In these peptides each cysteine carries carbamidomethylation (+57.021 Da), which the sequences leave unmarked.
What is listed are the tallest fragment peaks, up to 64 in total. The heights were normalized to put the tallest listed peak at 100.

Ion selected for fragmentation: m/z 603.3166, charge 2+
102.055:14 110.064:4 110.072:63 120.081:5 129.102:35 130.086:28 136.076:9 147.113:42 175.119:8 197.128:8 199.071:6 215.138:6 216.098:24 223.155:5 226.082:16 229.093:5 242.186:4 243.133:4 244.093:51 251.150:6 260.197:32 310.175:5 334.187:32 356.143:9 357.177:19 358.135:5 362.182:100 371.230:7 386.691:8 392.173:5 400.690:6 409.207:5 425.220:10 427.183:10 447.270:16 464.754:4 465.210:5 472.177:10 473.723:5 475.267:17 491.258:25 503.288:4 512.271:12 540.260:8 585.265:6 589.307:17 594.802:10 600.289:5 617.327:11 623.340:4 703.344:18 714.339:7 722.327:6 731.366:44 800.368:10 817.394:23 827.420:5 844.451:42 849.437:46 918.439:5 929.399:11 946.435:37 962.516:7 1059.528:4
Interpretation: [Gln->pyro-Glu]-QLHLNNNELK (99%)
Mods: cyclisation to pyroglutamate on the N-terminus | Calculated mass: 1204.6200 Da | Mass error: -1.2 ppm | Explained intensity: 83% | Precursor neutral mass: 1204.619 Da
Assigned peaks:
102.055,imm(E)
110.072,imm(H)
129.102,y1-H2O+
130.086,y1-NH3+
147.113,y1+
197.128,a2+
215.138,EL-CO internal
216.098,NE-CO internal
223.155,LH-CO internal
226.082,NE-H2O internal
229.093,NN internal
242.186,y2-H2O+
243.133,EL internal
244.093,NE internal
251.150,LH internal
260.197,y2+
334.187,a3+
357.177,y6-H2O++
358.135,NNE internal
362.182,b3+
371.230,y3-H2O+
400.690,b7-NH3++
409.207,b7++
447.270,a4+
465.210,b8-NH3++
472.177,NNNE internal
473.723,b8++
475.267,b4+
491.258,y8++
503.288,y4+
589.307,b5+
594.802,parent-NH3++
600.289,y5-NH3+
617.327,y5+
703.344,b6+
714.339,y6-NH3+
731.366,y6+
800.368,b7-NH3+
817.394,b7+
827.420,y7-NH3+
844.451,y7+
918.439,a8+
929.399,b8-NH3+
946.435,b8+
1059.528,b9+

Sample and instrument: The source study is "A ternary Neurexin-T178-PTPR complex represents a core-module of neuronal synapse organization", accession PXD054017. Species in the dataset: Mus musculus and Rattus norvegicus. Conditions of this sample: genotype: T178B knockdown (shRNA); treatment: affinity purification with anti-PTPRS; method: Q Exactive HF-X, HCD top25. The proteins underwent trypsin digestion.